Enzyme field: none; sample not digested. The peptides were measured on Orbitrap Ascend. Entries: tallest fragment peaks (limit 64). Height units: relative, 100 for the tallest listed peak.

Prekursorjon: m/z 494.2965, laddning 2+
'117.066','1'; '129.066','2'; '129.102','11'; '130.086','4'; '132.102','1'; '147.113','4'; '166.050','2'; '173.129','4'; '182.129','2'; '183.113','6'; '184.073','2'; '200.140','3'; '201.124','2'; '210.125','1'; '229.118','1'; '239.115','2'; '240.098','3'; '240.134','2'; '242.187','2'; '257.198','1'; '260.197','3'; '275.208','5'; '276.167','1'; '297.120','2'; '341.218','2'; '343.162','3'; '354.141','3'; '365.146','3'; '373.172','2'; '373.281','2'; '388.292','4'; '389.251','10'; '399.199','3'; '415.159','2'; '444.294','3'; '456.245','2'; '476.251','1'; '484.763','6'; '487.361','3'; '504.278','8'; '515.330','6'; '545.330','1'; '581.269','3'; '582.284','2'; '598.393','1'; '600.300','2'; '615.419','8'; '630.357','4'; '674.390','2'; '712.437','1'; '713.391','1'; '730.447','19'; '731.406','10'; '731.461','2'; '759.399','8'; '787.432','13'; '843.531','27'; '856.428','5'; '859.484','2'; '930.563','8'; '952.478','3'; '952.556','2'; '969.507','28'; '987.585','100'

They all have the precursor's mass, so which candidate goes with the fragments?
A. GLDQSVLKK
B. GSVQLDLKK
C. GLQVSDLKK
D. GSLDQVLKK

GSLDQVLKK, listed as D.

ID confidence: very strong, 99%
What each peak is:
987.585 precursor
843.531 y(7)
730.447 y(6)
129.102 y(1)-18
930.563 y(8)
615.419 y(5)
275.208 y(2)
388.292 y(3)
147.113 y(1)
130.086 y(1)-17
487.361 y(4)
343.162 int DQV
240.134 b(3)-18
373.172 b(4)
600.300 b(6)
341.218 int QVL
456.245 int LDQV
582.284 b(6)-18
598.393 y(5)-17
712.437 y(6)-18
117.066 a(2)
257.198 y(2)-18
Further peaks fit a co-eluting peptide: QVEDAGRVL, 2+, precursor 493.77. Ions: y(1) 132.102, y(4) 444.294, y(5) 515.330, y(6) 630.357, y(7) 759.399